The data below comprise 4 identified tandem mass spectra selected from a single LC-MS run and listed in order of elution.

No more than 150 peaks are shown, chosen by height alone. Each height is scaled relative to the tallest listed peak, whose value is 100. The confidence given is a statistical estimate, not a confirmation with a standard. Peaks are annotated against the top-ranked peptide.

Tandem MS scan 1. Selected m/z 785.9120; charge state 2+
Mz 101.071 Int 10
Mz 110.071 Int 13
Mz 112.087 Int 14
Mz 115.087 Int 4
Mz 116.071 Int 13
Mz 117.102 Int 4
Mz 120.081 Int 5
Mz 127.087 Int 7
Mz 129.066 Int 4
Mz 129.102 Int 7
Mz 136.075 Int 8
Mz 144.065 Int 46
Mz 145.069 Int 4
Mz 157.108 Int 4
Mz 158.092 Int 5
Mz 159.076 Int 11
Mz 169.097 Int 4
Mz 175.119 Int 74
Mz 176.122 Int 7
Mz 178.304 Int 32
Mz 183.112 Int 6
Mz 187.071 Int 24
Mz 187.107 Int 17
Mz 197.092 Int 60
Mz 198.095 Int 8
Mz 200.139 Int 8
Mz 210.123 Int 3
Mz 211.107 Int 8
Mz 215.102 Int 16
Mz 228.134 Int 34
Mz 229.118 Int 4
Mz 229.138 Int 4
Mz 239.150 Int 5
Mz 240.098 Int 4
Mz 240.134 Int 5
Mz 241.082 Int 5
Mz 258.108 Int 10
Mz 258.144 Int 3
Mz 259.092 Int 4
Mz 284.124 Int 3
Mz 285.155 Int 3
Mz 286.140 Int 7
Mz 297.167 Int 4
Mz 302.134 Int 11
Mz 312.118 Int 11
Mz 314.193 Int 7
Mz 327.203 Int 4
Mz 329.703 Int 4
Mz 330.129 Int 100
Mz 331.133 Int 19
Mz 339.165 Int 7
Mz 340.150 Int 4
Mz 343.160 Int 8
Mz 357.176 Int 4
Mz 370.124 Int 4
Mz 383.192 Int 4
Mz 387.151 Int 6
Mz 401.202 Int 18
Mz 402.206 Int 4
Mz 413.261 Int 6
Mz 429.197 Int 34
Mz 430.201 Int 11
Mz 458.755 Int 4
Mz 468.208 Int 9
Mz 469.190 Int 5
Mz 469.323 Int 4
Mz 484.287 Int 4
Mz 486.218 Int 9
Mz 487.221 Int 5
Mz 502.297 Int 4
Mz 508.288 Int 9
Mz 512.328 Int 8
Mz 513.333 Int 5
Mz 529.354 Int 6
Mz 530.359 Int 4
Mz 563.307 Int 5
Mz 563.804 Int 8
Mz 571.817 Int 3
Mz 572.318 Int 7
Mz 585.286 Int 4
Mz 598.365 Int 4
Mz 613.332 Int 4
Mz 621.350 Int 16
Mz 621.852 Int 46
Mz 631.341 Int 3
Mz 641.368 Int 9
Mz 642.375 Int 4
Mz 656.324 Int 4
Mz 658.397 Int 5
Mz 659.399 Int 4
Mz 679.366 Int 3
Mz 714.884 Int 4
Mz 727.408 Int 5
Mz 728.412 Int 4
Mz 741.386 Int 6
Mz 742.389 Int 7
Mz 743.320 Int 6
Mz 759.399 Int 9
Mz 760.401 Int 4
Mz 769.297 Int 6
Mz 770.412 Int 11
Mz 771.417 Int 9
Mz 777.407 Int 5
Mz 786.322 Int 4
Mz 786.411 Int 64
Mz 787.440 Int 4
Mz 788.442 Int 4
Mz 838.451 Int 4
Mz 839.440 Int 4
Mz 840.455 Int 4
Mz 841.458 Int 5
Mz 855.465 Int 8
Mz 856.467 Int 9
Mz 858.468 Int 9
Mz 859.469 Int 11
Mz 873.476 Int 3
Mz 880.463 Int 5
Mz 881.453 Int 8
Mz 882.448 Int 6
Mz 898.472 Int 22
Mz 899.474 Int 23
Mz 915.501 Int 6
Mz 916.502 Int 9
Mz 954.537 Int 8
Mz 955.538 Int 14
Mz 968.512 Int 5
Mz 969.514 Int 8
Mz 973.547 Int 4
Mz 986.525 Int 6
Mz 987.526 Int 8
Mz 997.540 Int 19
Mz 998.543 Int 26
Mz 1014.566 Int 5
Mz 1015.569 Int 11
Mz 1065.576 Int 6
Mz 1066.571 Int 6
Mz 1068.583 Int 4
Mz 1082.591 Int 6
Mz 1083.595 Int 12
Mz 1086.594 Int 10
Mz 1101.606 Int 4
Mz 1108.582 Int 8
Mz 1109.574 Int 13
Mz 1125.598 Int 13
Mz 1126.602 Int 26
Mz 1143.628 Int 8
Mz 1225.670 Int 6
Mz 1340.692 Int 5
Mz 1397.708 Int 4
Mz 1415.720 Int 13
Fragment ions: 101.071 Q immonium, 112.087 R-NH3 immonium, 116.071 a1, 144.065 b1, 145.069 b1 isotope, 157.108 y1-H2O, 158.092 y1-NH3, 159.076 internal-AD-CO, 175.119 y1, 176.122 y1 isotope, 187.071 internal-AD, 187.107 a2, 197.092 b2-H2O, 198.095 b2-H2O isotope, 200.139 internal-VQ-CO, 211.107 internal-EV-H2O, 215.102 b2, 228.134 internal-VQ, 229.118 internal-EV, 229.138 internal-VQ isotope, 240.098 internal-QE-H2O, 241.082 internal-EE-H2O, 258.108 internal-QE, 259.092 internal-EE, 286.140 internal-ADV, 302.134 a3, 312.118 b3-H2O, 314.193 y2-NH3, 327.203 internal-VQV, 330.129 b3, 331.133 b3 isotope, 339.165 internal-VQE-H2O, 343.160 internal-DVQ, 357.176 internal-VQE, 387.151 internal-QEE, 401.202 a4, 402.206 a4 isotope, 413.261 y3-NH3, 429.197 b4, 430.201 b4 isotope, 484.287 internal-EVVR, 486.218 internal-VQEE, 487.221 internal-VQEE isotope, 512.328 y4-NH3, 513.333 y4-NH3 isotope, 529.354 y4, 530.359 y4 isotope, 563.307 y9-NH3 2+, 571.817 y9 2+, 621.350 y10 2+, 641.368 y5-NH3, 642.375 y5-NH3 isotope, 656.324 b6, 658.397 y5, 659.399 y5 isotope, 770.412 y6-NH3, 771.417 y6-NH3 isotope, 898.472 y7-NH3, 899.474 y7-NH3 isotope, 915.501 y7, 997.540 y8-NH3, 1014.566 y8, 1125.598 y9-NH3
Best match: [+42.0106]-TADVQVQEEVVRR (confidence 99%)
Elemental formula: C65H111N21O24
Precursor mass error: -1.0 ppm
Intensity explained: 55%
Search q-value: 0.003
From protein: Coactosin-like protein (O3P69_013881, A0AAW0SQC8)
Location: 2-14

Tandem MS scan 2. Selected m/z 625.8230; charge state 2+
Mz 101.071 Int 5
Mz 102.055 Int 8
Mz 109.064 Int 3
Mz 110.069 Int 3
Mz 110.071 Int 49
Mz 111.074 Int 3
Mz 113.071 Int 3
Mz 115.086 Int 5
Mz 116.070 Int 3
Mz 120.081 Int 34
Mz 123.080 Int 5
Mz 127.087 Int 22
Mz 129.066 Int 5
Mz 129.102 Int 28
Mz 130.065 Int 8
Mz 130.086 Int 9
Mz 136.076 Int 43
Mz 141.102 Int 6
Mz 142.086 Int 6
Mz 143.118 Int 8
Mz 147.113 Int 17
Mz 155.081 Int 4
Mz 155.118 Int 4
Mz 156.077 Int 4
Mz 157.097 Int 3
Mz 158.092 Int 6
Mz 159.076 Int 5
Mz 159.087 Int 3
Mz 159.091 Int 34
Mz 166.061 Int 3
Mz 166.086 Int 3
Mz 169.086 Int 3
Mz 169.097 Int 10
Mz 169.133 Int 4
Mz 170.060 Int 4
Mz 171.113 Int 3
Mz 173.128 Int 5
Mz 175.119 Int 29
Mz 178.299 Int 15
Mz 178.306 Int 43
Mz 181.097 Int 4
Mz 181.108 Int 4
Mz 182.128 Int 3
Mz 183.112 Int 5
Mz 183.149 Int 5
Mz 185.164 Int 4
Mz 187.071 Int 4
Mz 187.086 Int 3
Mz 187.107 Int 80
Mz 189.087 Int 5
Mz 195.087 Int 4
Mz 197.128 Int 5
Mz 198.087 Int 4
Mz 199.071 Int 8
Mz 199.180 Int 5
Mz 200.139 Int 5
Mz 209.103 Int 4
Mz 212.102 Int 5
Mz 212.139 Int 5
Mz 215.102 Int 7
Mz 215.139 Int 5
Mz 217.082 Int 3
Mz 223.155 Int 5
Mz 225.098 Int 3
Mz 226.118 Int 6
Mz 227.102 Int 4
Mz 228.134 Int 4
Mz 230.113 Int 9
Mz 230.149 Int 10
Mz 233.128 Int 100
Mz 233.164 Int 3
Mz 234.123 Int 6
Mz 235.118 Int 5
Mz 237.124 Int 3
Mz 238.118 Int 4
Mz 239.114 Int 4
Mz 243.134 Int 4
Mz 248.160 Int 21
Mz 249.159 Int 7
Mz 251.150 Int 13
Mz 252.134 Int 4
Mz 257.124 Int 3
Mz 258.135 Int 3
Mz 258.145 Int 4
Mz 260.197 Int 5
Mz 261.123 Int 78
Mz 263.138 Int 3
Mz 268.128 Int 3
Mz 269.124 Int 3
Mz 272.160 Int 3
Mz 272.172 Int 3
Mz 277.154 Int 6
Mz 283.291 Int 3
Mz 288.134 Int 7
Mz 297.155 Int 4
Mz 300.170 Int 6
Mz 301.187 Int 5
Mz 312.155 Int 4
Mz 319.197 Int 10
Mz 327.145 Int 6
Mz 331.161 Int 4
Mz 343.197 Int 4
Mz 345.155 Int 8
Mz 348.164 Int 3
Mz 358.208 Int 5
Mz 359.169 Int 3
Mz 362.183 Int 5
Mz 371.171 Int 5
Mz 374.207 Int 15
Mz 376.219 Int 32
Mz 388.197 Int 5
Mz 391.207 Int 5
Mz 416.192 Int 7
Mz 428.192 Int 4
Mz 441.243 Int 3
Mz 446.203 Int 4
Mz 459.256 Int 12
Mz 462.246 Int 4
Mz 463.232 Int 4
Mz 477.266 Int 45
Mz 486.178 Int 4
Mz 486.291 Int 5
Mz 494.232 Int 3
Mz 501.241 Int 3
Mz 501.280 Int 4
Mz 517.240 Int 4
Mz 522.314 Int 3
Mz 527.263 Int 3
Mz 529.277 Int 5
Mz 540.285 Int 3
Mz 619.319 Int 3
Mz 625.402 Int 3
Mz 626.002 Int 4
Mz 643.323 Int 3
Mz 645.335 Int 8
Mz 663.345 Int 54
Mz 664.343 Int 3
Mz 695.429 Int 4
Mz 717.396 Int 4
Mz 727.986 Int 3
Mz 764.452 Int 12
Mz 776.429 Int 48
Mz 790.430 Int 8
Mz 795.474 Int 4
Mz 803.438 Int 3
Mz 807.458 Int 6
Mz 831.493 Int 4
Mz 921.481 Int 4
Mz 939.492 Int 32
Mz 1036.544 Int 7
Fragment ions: 129.102 y1-H2O, 130.086 y1-NH3, 136.076 Y immonium, 147.113 y1, 159.091 W immonium, 187.107 a2, 212.102 internal-TGA-H2O, 215.102 b2, 230.113 internal-TGA, 230.149 y2-H2O, 248.160 y2, 301.187 y3-H2O, 312.155 b3, 319.197 y3, 327.145 internal-WTG-H2O, 331.161 internal-TGAT, 345.155 internal-WTG, 358.208 y4-H2O, 374.207 internal-PYI, 376.219 y4, 416.192 internal-WTGA, 459.256 y5-H2O, 463.232 internal-YIW, 477.266 y5, 645.335 y6-H2O, 663.345 y6, 664.343 y6 isotope, 776.429 y7, 921.481 y8-H2O, 939.492 y8, 1036.544 y9
Best match: DVPYIWTGATK (confidence 99%)
Elemental formula: C59H87N13O17
Precursor mass error: -2.3 ppm
Intensity explained: 40%
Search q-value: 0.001
From protein: DnaJ homolog subfamily C member 10 (O3P69_013691, A0AAW0SR35)
Location: 170-180

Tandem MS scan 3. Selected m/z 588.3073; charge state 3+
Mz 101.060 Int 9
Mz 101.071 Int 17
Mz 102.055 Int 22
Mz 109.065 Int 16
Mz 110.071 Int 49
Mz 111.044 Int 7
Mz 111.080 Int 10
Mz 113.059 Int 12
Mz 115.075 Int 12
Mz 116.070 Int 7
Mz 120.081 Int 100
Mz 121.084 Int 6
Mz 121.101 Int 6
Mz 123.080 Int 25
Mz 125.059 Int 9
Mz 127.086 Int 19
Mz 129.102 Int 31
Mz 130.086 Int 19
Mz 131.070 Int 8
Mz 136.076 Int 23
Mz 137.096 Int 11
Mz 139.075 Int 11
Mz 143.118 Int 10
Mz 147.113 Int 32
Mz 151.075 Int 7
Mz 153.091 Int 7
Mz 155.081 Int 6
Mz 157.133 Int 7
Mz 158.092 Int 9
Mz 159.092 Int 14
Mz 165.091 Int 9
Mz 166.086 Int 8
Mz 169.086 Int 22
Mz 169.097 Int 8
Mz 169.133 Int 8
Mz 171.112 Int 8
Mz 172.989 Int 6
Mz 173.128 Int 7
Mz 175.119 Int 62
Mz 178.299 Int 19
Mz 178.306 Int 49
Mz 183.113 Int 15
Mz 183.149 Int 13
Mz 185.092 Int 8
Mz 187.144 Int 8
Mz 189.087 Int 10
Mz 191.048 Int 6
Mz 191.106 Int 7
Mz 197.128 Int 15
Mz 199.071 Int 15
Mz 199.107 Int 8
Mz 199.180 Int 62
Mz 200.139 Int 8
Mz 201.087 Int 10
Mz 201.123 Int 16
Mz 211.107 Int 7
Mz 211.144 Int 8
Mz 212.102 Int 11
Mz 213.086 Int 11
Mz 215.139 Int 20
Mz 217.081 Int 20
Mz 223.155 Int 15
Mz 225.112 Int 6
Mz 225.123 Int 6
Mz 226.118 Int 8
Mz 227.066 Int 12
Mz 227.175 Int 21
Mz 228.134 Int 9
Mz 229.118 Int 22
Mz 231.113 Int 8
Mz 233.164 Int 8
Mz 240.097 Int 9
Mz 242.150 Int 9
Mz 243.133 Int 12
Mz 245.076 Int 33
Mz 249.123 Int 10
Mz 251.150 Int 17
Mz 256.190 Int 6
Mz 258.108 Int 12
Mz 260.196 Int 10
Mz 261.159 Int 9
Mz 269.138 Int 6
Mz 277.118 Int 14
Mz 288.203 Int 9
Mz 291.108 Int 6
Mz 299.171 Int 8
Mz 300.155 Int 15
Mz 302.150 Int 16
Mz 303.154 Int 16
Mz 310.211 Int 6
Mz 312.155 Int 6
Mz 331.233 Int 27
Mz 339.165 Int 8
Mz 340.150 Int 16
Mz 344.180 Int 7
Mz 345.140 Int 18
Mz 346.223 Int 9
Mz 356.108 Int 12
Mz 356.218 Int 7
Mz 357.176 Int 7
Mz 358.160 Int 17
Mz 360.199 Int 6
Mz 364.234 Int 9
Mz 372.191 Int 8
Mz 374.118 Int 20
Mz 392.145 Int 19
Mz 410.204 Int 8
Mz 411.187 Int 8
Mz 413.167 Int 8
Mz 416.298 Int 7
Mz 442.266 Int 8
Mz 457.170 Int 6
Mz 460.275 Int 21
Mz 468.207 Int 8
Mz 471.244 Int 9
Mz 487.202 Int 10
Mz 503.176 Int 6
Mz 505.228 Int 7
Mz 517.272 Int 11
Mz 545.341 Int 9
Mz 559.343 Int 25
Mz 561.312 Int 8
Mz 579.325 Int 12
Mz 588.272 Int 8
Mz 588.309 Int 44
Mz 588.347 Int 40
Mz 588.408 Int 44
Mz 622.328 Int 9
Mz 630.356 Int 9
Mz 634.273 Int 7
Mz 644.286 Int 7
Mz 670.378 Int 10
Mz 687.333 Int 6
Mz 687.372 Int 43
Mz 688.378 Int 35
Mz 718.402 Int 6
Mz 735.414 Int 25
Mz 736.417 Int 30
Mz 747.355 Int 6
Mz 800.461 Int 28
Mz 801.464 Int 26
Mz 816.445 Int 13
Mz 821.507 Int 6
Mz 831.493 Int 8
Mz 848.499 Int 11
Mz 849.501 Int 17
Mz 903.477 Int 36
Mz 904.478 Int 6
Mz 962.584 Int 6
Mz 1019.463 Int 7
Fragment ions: 101.071 Q immonium, 102.055 E immonium, 120.081 F immonium, 121.084 F immonium isotope, 129.102 y1-H2O, 130.086 y1-NH3, 147.113 y1, 199.180 a2, 227.175 b2, 260.196 y2, 300.155 internal-VEA, 331.233 y3, 339.165 internal-EQV-H2O, 340.150 internal-LED-H2O, 345.140 internal-SEQ, 356.108 internal-EDE-H2O, 356.218 b3, 357.176 internal-EQV, 358.160 internal-LED, 374.118 internal-EDE, 392.145 internal-DEF, 442.266 y4-H2O, 460.275 y4, 471.244 b4, 487.202 internal-LEDE, 505.228 internal-DEFL, 559.343 y5, 588.309 precursor 3+, 670.378 y6-NH3, 747.355 b6, 816.445 y7, 903.477 y8, 904.478 y8 isotope
Best match: LLEDEFLSEQVEAIK (confidence 99%)
Elemental formula: C79H127N17O28
Precursor mass error: -2.0 ppm
Intensity explained: 31%
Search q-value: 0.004

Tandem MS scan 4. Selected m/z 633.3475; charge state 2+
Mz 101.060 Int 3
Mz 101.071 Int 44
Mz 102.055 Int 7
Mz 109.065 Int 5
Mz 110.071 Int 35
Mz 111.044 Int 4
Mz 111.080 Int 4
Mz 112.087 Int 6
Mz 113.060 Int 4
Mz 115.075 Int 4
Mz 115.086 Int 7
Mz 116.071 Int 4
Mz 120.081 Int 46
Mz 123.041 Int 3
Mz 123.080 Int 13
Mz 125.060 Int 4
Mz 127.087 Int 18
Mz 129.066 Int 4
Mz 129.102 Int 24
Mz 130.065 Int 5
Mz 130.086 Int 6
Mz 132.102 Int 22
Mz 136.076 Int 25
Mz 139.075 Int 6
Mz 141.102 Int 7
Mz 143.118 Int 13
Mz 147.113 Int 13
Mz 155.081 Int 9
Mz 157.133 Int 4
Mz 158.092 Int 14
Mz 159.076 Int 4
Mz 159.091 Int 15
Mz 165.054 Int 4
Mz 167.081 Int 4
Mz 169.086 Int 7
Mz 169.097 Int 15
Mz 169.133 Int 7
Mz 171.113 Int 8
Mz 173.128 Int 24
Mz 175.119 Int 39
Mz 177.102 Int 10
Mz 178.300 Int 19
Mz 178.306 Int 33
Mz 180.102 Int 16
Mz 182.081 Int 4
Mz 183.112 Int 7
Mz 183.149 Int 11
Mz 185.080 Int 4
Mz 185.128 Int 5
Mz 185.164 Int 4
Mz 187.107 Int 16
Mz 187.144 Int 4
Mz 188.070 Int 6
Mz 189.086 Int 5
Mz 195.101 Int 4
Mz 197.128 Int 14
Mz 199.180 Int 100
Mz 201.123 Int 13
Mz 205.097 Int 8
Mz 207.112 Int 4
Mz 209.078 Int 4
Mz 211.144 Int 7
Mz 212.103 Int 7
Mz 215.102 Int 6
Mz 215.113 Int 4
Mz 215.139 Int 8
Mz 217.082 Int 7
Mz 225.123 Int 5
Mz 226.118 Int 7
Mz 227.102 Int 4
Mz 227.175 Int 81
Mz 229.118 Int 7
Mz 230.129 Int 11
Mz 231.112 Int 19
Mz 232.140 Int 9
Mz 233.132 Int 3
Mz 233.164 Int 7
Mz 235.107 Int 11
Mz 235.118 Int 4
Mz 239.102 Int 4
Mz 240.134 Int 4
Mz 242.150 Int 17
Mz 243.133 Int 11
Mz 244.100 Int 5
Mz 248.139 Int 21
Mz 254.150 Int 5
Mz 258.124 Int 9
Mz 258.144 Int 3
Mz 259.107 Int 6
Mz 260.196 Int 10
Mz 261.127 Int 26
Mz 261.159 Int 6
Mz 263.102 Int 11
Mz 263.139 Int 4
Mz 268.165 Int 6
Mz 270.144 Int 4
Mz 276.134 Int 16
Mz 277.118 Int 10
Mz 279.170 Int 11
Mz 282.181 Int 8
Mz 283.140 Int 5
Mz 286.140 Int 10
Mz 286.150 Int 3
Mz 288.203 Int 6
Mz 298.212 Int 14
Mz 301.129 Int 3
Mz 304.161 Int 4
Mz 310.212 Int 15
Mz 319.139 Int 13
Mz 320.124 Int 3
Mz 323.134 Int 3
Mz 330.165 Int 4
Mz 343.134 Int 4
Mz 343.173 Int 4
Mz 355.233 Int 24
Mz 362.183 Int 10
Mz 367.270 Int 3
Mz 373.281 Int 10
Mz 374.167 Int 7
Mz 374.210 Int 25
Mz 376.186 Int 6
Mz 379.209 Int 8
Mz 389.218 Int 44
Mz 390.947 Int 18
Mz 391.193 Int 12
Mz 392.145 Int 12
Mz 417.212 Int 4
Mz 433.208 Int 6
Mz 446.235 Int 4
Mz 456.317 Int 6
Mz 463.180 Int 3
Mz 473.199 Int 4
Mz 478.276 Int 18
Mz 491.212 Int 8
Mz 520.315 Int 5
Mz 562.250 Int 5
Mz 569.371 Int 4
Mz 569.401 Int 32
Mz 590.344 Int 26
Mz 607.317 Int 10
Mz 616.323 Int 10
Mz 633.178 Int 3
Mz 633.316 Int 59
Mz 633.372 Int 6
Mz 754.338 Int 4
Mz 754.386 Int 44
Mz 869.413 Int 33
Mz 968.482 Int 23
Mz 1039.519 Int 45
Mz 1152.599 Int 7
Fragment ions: 102.055 E immonium, 112.087 R-NH3 immonium, 120.081 F immonium, 158.092 y1-NH3, 175.119 y1, 199.180 a2, 215.113 y2-NH3, 227.175 b2, 232.140 y2, 286.140 internal-AVD, 298.212 b3, 304.161 y5 2+, 362.183 y3-NH3, 376.186 internal-FEV, 379.209 y3, 392.145 internal-DFE, 433.208 internal-AVDF, 478.276 y4, 491.212 internal-VDFE, 607.317 y5, 754.386 y6, 869.413 y7, 968.482 y8, 1039.519 y9, 1152.599 y10
Best match: LLAVDFEVFGR (confidence 99%)
Elemental formula: C60H92N14O16
Precursor mass error: -0.9 ppm
Intensity explained: 31%
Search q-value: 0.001
From protein: acylphosphatase (O3P69_000565, A0AAW0UY48)
Location: 28-38

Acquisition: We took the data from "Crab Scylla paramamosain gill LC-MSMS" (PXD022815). Biological source: Scylla paramamosain. The proteins were cleaved with trypsin. Measured on Orbitrap Fusion Lumos (HCD).